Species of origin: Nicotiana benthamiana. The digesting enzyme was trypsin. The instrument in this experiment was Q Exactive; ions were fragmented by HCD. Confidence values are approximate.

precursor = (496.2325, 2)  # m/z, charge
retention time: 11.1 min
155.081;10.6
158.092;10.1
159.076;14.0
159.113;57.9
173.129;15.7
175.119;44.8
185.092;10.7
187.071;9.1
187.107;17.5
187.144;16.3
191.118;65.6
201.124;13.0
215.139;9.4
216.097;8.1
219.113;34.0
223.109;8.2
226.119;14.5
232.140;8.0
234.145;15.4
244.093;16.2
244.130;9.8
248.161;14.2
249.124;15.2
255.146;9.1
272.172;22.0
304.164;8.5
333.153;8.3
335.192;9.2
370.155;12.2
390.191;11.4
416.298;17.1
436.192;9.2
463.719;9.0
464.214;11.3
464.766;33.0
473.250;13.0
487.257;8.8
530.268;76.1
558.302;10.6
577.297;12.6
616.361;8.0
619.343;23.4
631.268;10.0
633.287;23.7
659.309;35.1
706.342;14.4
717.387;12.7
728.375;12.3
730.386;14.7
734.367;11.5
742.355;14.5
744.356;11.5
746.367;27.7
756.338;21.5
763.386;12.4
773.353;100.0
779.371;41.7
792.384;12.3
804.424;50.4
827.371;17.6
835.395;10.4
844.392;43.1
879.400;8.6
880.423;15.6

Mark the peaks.
ion	m/z
y1	175.119
y2	272.172
y4	473.250
y5	530.268
y6	659.309
y7	773.353
y8	844.392
b2	219.113
b3	333.153
y1-NH3	158.092
y2-NH3	255.146
y8-NH3	827.371
a2	191.118

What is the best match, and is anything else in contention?
FANEGSNPR
Conf.: 99%
Close rivals: -

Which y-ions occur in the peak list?
y1, y2, y4, y5, y6, y7 and y8.

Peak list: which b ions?
b2 and b3.

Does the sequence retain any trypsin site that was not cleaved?
Zero missed sites.